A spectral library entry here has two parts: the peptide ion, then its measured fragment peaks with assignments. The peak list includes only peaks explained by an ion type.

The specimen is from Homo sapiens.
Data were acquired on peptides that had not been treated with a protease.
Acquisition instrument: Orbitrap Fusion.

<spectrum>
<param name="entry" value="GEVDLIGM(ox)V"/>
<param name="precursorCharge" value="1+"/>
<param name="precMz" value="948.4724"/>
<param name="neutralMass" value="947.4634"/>
<moz>159.077 187.072 201.124 258.145 265.122 284.198 286.140 304.133 318.148 322.143 326.136 328.187 342.204 344.146 371.230 383.156 399.225 401.168 417.217 435.229 486.256 496.240 514.251 548.312 599.343 627.337 684.361</moz>
<height>13.7 77.7 31.6 25.1 29.3 9.1 60.6 3.8 27.4 36.9 12.5 34.9 13.0 12.3 22.8 26.7 28.2 91.8 3.0 13.5 65.6 28.3 100.0 4.8 14.0 5.8 12.3</height>
<ann>"a2" "b2" "y2-CH4SO" "a3" "y2" "int(LIG)" "b3" "y3-H2O" "int(IGM(ox))" "y3" "int(EVD-H2O)" "int(VDL)" "int(DLI)" "int(EVD)" "y4-CH4SO" "b4-H2O" "int(DLIG)" "b4" "y4-H2O" "y4" "a5" "b5-H2O" "b5" "y5" "a6" "b6" "b7"</ann>
</spectrum>
ID confidence: confident, 99%

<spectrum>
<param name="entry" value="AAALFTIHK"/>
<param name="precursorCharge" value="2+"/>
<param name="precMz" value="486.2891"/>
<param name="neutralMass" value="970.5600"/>
<moz>110.072 115.087 120.081 129.102 130.087 143.082 147.113 214.119 266.161 284.173 352.199 397.254 433.244 498.303 499.267 645.372 758.457 829.495</moz>
<height>71.6 56.5 22.6 81.3 8.1 94.7 20.4 44.0 45.0 100.0 12.9 11.9 11.2 31.4 11.6 95.5 31.6 45.1</height>
<ann>"imm. H" "a2" "imm. F" "y1-H2O" "y1-NH3" "b2" "y1" "b3" "y2-H2O" "y2" "int(TIH)" "y3" "int(ALFT)" "y4" "int(FTIH)" "y5" "y6" "y7"</ann>
</spectrum>
ID confidence: confident, 99%

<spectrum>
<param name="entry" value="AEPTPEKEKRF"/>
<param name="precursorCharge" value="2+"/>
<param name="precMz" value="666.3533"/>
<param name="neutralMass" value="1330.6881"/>
<moz>102.055 171.113 173.093 199.109 201.088 227.103 258.146 450.285 517.787 566.314 621.829 707.421 836.466 916.487 933.516 1034.567 1131.616</moz>
<height>1.1 6.2 5.7 6.8 3.8 2.0 1.1 5.5 2.7 17.2 2.8 10.6 3.0 2.1 100.0 7.7 27.3</height>
<ann>"imm. E" "int(PT-CO)" "a2" "int(PT)" "b2" "int(EP)" "int(EK)" "y3" "y8²⁺" "y9²⁺" "y10-H2O²⁺" "y5" "y6" "y7-NH3" "y7" "y8" "y9"</ann>
</spectrum>
ID confidence: confident, 99%

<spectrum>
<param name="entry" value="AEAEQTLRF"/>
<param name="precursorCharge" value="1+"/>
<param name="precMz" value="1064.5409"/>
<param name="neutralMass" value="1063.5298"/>
<moz>173.093 201.088 212.104 215.140 230.114 240.098 258.109 272.124 322.189 329.146 330.130 373.173 401.167 430.195 435.272 519.295 529.225 536.321 612.264 630.276 646.368 647.358 664.380 725.349 743.357 793.419 864.459 871.465 882.431 899.459 1046.529 1047.510</moz>
<height>9.0 37.6 6.2 3.6 5.6 3.4 6.2 25.9 7.8 12.6 3.4 7.7 21.3 6.8 12.0 3.7 11.8 8.1 21.5 19.9 6.2 4.7 63.7 8.8 4.3 4.4 100.0 11.6 4.8 42.9 22.2 19.7</height>
<ann>"a2" "b2" "int(QT-H2O)" "int(TL)" "int(QT)" "int(EQ-H2O)" "int(EQ)" "b3" "y2" "int(AEQ)" "int(EAE)" "a4" "b4" "int(AEQT)" "y3" "y4-NH3" "b5" "y4" "b6-H2O" "b6" "y5-H2O" "y5-NH3" "y5" "b7-H2O" "b7" "y6" "y7" "a8" "b8-NH3" "b8" "p-H2O" "p-NH3"</ann>
</spectrum>
ID confidence: confident, 99%

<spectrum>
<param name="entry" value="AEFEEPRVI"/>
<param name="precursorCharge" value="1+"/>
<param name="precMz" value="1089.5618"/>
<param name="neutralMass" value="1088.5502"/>
<moz>201.087 227.103 249.124 254.161 259.093 277.118 348.157 353.228 406.161 449.204 467.299 477.199 484.325 606.241 613.367 831.402 859.397 889.480 930.469 941.439 958.461 1071.552 1072.529</moz>
<height>6.3 1.3 1.3 7.0 1.4 7.6 4.0 2.1 6.4 1.7 26.4 5.0 100.0 1.4 14.0 7.8 15.9 40.8 10.2 2.1 5.6 3.2 1.7</height>
<ann>"b2" "int(EP)" "int(EF-CO)" "int(PR)" "int(EE)" "int(EF)" "b3" "int(PRV)" "int(EFE)" "a4" "y4-NH3" "b4" "y4" "b5" "y5" "a7" "b7" "y7" "a8" "b8-NH3" "b8" "p-H2O" "p-NH3"</ann>
</spectrum>
ID confidence: confident, 99%